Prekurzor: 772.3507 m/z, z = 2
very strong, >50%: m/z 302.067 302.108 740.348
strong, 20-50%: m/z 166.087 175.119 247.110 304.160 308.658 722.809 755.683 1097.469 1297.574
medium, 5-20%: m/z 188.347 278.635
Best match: VM(+15.99)TVEDKYEEER
Posterior probability: 0.90
Error: -0.2 ppm
Intensity explained: 48%
Bond coverage: 5 of 11
Neutral mass: 1542.687 Da
Stretches of unproven order: T3-V4, E5-E10
Ion assignments: 175.12 y1+ | 247.11 b2+ | 304.16 y2+ | 722.81 y11++ | 740.35 precursor-CH4SO++ | 1097.47 y8+ | 1297.57 y10+

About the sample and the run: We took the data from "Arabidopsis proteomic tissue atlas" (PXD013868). The sample was taken from Arabidopsis thaliana. Sample conditions: strain: Columbia-0; genotype: wild type. Protein cleavage by trypsin. Measured on Q Exactive HF (HCD).